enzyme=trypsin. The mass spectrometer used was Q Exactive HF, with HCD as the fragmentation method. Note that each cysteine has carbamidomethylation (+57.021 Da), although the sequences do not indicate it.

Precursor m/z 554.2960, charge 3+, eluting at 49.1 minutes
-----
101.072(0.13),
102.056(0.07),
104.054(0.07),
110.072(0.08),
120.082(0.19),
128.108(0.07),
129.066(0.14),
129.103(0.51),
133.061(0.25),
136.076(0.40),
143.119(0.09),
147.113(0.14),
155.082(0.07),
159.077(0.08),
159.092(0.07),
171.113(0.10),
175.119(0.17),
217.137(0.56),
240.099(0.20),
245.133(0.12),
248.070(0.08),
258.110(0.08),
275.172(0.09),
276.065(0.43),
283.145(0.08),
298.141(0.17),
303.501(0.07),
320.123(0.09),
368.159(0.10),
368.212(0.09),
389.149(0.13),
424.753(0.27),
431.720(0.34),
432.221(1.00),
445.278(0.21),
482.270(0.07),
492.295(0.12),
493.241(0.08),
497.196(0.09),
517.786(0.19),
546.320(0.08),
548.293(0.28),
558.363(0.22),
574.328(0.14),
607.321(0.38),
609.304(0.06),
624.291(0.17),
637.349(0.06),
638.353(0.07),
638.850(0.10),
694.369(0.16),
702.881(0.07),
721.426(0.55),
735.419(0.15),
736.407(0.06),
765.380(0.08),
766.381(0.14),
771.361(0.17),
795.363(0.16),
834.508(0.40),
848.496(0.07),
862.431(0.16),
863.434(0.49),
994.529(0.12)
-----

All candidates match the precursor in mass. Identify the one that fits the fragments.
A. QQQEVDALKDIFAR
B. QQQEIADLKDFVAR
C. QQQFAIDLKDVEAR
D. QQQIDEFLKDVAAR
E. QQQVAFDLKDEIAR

Final answer: B, QQQEIADLKDFVAR.

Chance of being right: 0.99
Assignments: 101.072 [a1]; 102.056 [imm(E)]; 120.082 [imm(F)]; 175.119 [y1]; 240.099 [b2-NH3]; 368.159 [b3-NH3]; 368.212 [y6++]; 424.753 [y7++]; 482.270 [y8++]; 492.295 [y4]; 497.196 [b4-NH3]; 517.786 [y9++]; 548.293 [precursor-H2O+++]; 574.328 [y10++]; 607.321 [y5]; 609.304 [b5-H2O]; 638.850 [y11++]; 694.369 [y12-NH3++]; 702.881 [y12++]; 735.419 [y6]; 795.363 [b7-H2O]; 848.496 [y7]